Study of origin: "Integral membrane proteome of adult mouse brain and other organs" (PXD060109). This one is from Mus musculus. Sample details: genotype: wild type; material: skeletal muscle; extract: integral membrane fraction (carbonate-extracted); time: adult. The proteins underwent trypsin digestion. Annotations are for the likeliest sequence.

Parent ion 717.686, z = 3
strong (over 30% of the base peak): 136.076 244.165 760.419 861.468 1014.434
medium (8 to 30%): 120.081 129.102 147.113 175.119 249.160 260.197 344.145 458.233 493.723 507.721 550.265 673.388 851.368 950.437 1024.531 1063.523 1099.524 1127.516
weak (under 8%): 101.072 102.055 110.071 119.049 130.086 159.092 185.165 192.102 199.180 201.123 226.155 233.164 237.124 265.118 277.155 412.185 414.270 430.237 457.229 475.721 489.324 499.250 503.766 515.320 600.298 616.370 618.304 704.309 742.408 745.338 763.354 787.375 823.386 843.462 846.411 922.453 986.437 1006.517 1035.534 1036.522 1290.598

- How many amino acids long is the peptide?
  19 residues.

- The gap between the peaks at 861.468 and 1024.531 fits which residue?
  The gap equals 163.063 and corresponds to tyrosine (Y), which has a residue mass of 163.063.

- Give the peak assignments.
  136.076 immonium Y
244.165 y2
1014.434 b8
861.468 y9
760.419 y8
120.081 immonium F
1127.516 b9
851.368 b7
129.102 y1-H2O
1024.531 y10
673.388 y7
147.113 y1
344.145 b6-NH3 2+
249.160 y5-H2O 2+
950.437 b8-CH4SO
1063.523 b9-CH4SO
507.721 b8 2+
1099.524 a9
237.124 int(YT-CO)
226.155 y2-H2O
986.437 a8
1006.517 y10-H2O
704.309 b6
277.155 int(YI)
265.118 int(YT)
130.086 y1-NH3
616.370 y6
414.270 y4
742.408 y8-H2O
787.375 b7-CH4SO
843.462 y9-H2O
515.320 y5
503.766 y10-H2O 2+

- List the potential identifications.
  GM[Oxidation]DDRLFYIYTSGTTGLPK - 0.99

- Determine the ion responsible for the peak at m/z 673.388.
  The peak at m/z 673.388 comes from y7, that is, the last 7 residues (GTTGLPK), charge 1+.